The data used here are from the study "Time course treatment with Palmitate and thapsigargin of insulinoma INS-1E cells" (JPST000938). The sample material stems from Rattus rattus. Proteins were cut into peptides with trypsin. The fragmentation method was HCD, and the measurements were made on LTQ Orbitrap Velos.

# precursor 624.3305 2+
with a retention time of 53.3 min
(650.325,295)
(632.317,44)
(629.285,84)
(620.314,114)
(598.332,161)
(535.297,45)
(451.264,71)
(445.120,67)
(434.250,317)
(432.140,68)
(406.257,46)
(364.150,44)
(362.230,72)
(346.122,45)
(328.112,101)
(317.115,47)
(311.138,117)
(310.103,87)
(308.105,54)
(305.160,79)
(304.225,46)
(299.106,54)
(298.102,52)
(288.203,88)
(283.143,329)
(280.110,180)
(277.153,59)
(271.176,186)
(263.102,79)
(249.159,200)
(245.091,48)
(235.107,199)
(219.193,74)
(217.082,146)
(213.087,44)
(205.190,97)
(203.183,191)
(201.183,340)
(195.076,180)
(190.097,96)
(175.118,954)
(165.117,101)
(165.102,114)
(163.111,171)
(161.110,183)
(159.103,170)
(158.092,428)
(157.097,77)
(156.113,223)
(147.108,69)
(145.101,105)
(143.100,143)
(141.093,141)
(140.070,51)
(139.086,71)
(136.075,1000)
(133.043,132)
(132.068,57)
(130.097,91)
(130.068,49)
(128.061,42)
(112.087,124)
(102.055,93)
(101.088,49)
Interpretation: (+304.21)-ETDFYLR (0.99)
Calculated monoisotopic mass: 1246.6501 Da
Share of listed intensity explained: 42%
Bond coverage: 6 of 6
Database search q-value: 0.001
From protein: Activator of basal transcription 1 (Abt1, Q4KLM5)
Location: 183-189
Order not shown by the fragments: none
Marked peaks:
(650.325,295) (b3)
(632.317,44) (b3-H2O)
(629.285,84) (unassigned)
(620.314,114) (unassigned)
(598.332,161) (y4)
(535.297,45) (b2)
(451.264,71) (y3)
(445.120,67) (unassigned)
(434.250,317) (b1)
(432.140,68) (unassigned)
(406.257,46) (a1)
(364.150,44) (int TDF)
(362.230,72) (unassigned)
(346.122,45) (unassigned)
(328.112,101) (unassigned)
(317.115,47) (unassigned)
(311.138,117) (unassigned)
(310.103,87) (unassigned)
(308.105,54) (unassigned)
(305.160,79) (unassigned)
(304.225,46) (unassigned)
(299.106,54) (unassigned)
(298.102,52) (unassigned)
(288.203,88) (y2)
(283.143,329) (unassigned)
(280.110,180) (unassigned)
(277.153,59) (unassigned)
(271.176,186) (y2-NH3)
(263.102,79) (unassigned)
(249.159,200) (unassigned)
(245.091,48) (unassigned)
(235.107,199) (unassigned)
(219.193,74) (unassigned)
(217.082,146) (unassigned)
(213.087,44) (unassigned)
(205.190,97) (unassigned)
(203.183,191) (unassigned)
(201.183,340) (unassigned)
(195.076,180) (unassigned)
(190.097,96) (unassigned)
(175.118,954) (y1)
(165.117,101) (unassigned)
(165.102,114) (unassigned)
(163.111,171) (unassigned)
(161.110,183) (unassigned)
(159.103,170) (unassigned)
(158.092,428) (y1-NH3)
(157.097,77) (unassigned)
(156.113,223) (unassigned)
(147.108,69) (unassigned)
(145.101,105) (unassigned)
(143.100,143) (unassigned)
(141.093,141) (unassigned)
(140.070,51) (unassigned)
(139.086,71) (unassigned)
(136.075,1000) (Imm-Y)
(133.043,132) (unassigned)
(132.068,57) (unassigned)
(130.097,91) (unassigned)
(130.068,49) (unassigned)
(128.061,42) (unassigned)
(112.087,124) (Imm-R-NH3)
(102.055,93) (Imm-E)
(101.088,49) (unassigned)